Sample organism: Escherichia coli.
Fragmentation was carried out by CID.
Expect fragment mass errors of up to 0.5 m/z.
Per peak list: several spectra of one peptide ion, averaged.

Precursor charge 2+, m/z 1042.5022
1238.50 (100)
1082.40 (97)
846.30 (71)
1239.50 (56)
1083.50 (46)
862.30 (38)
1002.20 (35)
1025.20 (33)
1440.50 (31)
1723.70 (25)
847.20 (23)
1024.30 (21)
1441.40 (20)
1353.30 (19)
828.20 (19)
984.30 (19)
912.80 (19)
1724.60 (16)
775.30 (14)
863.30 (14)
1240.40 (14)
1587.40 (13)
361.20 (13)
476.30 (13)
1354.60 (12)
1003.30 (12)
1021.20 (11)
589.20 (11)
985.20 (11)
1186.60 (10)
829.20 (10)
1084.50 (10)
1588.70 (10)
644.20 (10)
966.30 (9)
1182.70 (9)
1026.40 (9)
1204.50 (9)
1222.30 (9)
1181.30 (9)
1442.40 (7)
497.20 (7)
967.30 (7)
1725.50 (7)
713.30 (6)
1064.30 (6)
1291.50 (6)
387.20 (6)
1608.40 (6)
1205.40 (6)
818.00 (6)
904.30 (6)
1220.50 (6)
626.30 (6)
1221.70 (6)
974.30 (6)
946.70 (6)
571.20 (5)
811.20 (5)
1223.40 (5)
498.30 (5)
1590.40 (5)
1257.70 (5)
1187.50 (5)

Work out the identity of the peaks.
y3+ at 361.20, y4+ at 476.30, y5+ at 589.20, y6+ at 775.30, y7+ at 862.30, y8+ at 1025.20, y9+ at 1082.40, y10+ at 1181.30, y11+ at 1238.50, y12+ at 1353.30, y13+ at 1440.50, y14+ at 1587.40, b4+ at 497.20, b5+ at 644.20, b7+ at 846.30, b9+ at 1002.20, b11+ at 1222.30, b14+ at 1608.40, b15+ at 1723.70, b16++ at 912.80, y5-H2O+ at 571.20, y9-H2O+ at 1064.30, y11-H2O+ at 1220.50, b5-H2O+ at 626.30, b6-H2O+ at 713.30, b7-H2O+ at 828.20, b9-H2O+ at 984.30, b11-H2O+ at 1204.50, b12-H2O+ at 1291.50, b14-H2O+ at 1590.40, a9+ at 974.30, b7+ iso1 at 847.20, y7+ iso1 at 863.30, b9-H2O+ iso1 at 985.20, b9+ iso1 at 1003.30, y9+ iso1 at 1083.50, y11-H2O+ iso1 at 1221.70, b11+ iso1 at 1223.40, y11+ iso1 at 1239.50, y13+ iso1 at 1441.40, b15+ iso1 at 1724.60

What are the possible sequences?
- Q[Gln->pyro-Glu]KEQFSDGVGYSWIDTLK | 0.99

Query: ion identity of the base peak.
The annotation at m/z 1238.50 is y11+, which stands for the last 11 residues (GVGYSWIDTLK), charge 1+.

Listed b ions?
b4, b5, b7, b9, b11, b14, b15 and b16.